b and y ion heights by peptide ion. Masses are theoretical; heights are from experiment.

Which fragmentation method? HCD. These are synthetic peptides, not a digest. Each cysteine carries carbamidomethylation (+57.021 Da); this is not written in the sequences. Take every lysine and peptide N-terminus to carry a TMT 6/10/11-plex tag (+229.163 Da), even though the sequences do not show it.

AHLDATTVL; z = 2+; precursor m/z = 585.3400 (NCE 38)
132.10 2 y1+
231.17 6 y2+
301.21 4 b1+
333.69 100 b4++
369.21 61 b5++
419.73 12 b6++
438.27 26 b2+
470.26 3 b7++
551.35 9 b3+
666.38 16 b4+
737.41 9 b5+
838.46 3 b6+
939.51 2 b7+

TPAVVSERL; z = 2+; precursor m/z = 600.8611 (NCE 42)
132.10 3 y1+
288.20 36 y2+
331.22 100 b1+
417.25 6 y3+
499.31 47 b3+
504.28 10 y4+
535.31 14 b8++
598.38 65 b4+
603.35 9 y5+
697.44 19 b5+
702.41 7 y6+
773.45 9 y7+
784.48 8 b6+
870.50 59 y8+
913.52 7 b7+

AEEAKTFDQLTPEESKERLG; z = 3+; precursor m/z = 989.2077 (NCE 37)
301.21 13 b1+
345.22 13 y3+
430.25 13 b2+
459.78 5 y6++
474.27 3 y4+
494.30 8 b5++
524.30 4 y7++
544.82 8 b6++
559.29 16 b3+
618.36 6 b7++
630.33 6 b4+
637.35 19 y9++
675.87 100 b8++
739.90 45 b9++
796.44 27 b10++
808.45 15 y12++
846.96 19 b11++
918.56 13 y6+
939.49 7 y14++
987.59 7 b5+
1047.60 10 y7+
1176.64 4 y8+
1273.69 50 y9+
1350.73 13 b8+
1374.74 15 y10+
1487.83 6 y11+
1615.89 9 y12+

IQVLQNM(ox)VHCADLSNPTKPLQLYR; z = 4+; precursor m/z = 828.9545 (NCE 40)
175.12 50 y1+
338.18 6 y2+
343.25 68 b1+
451.27 5 y3+
471.31 76 b2+
570.38 100 b3+
573.86 6 y7++
579.32 10 y4+
654.87 5 b9++
672.91 33 y9++
683.47 82 b4+
692.41 3 y5+
714.72 5 y16+++
729.94 7 y10++
773.45 16 y11++
789.46 61 y6+
811.52 48 b5+
829.99 67 y12++
887.51 8 y13++
923.03 15 y14++
925.57 45 b6+
1003.04 19 y15++
1071.57 11 y16++
1072.60 16 b7+
1146.72 7 y7+
1171.67 8 b8+
1247.77 7 y8+
1344.82 29 y9+
1458.86 7 y10+
1545.90 11 y11+

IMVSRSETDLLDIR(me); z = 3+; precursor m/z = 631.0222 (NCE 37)
189.13 15 y1+
302.22 100 y2+
343.25 7 b1+
408.75 3 b5++
417.25 2 y3+
474.29 5 b2+
516.79 3 b7++
530.33 2 y4+
567.31 2 b8++
573.36 4 b3+
624.83 30 b9++
643.41 6 y5+
660.40 2 b4+
681.37 6 b10++
737.91 4 b11++
758.44 2 y6+
774.91 2 y13++
795.42 51 b12++
859.49 4 y7+
1075.56 1 y9+
1361.73 1 b10+

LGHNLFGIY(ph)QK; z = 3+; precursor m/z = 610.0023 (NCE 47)
269.17 64 b3++
326.19 100 b4++
343.25 14 b1+
376.28 36 y1+
382.73 8 b5++
400.28 61 b2+
484.78 1 b7++
504.33 16 y2+
537.33 56 b3+
651.38 24 b4+
747.36 15 y3+
764.46 3 b5+
860.45 2 y4+
917.47 4 y5+

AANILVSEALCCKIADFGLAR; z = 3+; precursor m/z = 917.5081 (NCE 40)
175.12 31 y1+
246.16 4 y2+
301.21 33 b1+
359.24 1 y3+
372.24 23 b2+
416.26 7 y4+
486.29 74 b3+
563.33 100 y5+
599.37 61 b4+
610.37 2 y9++
678.36 10 y6+
690.39 2 y10++
712.46 48 b5+
749.39 11 y7+
770.40 4 y11++
811.52 21 b6+
826.94 2 y12++
862.48 13 y8+
898.56 7 b7+
945.02 2 b13++
970.50 3 y15++
1001.57 2 b14++
1020.03 1 y16++
1027.60 7 b8+
1037.08 1 b15++
1076.58 2 y17++
1094.60 5 b16++
1098.64 9 b9+
1211.72 3 b10+
1219.74 2 y9+
1225.66 2 y20++
1288.70 2 b20++
1539.80 5 y11+
1652.88 2 y12+
1723.92 2 y13+
1852.96 1 y14+

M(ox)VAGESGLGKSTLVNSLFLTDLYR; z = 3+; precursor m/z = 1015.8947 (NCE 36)
175.12 46 y1+
338.18 11 y2+
377.21 24 b1+
451.27 100 y3+
476.27 11 b2+
547.31 8 b3+
566.29 11 y4+
667.34 14 y5+
702.90 8 b10++
733.38 5 b5+
746.42 5 b11++
780.43 14 y6+
796.94 8 b12++
820.41 3 b6+
853.48 11 b13++
877.43 3 b7+
903.02 8 b14++
927.49 24 y7+
960.04 5 b15++
1000.07 5 y15++
1003.55 8 b16++
1028.59 32 y16++
1040.58 11 y8+
1060.10 5 b17++
1085.13 5 y17++
1113.64 11 y18++
1127.61 16 y9+
1133.63 5 b18++
1157.15 14 y19++
1221.68 5 y20++
1241.65 32 y10+
1250.19 14 y21++
1285.70 19 y22++
1298.21 5 b21++
1335.24 14 y23++
1340.72 22 y11+
1404.79 16 b10+
1453.80 11 y12+
1554.85 8 y13+
1641.88 14 y14+

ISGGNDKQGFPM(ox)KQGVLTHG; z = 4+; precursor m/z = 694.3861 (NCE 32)
213.10 100 y2+
314.15 33 y3+
343.25 13 b1+
427.23 13 y4+
565.83 13 b7++
629.86 13 b8++
656.87 13 y10++
658.37 40 b5+
668.05 20 y14+++
688.72 20 b13+++
731.41 20 b14+++
731.91 53 b10++
750.42 20 b15+++
773.40 27 b6+
783.44 40 b16+++
821.13 40 b17+++
854.82 53 b18+++

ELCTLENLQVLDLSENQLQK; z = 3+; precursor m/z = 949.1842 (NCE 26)
376.28 100 y1+
504.33 100 y2+
617.42 75 y3+
846.46 50 b5+
859.52 75 y5+
975.50 50 b6+
988.56 50 y6+
1075.59 100 y7+
1089.54 75 b7+
1188.68 25 y8+
1202.63 75 b8+
1303.71 50 y9+
1330.69 50 b9+
1416.79 50 y10+
1429.76 50 b10+

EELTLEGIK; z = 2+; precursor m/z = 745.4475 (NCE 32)
359.21 51 b1+
376.28 98 y1+
488.26 77 b2+
489.36 17 y2+
546.38 100 y3+
601.34 60 b3+
675.42 51 y4+
702.39 59 b4+
788.51 45 y5+
815.47 40 b5+
889.56 60 y6+
944.51 93 b6+
1001.54 43 b7+
1002.64 41 y7+
1114.62 47 b8+
1131.68 38 y8+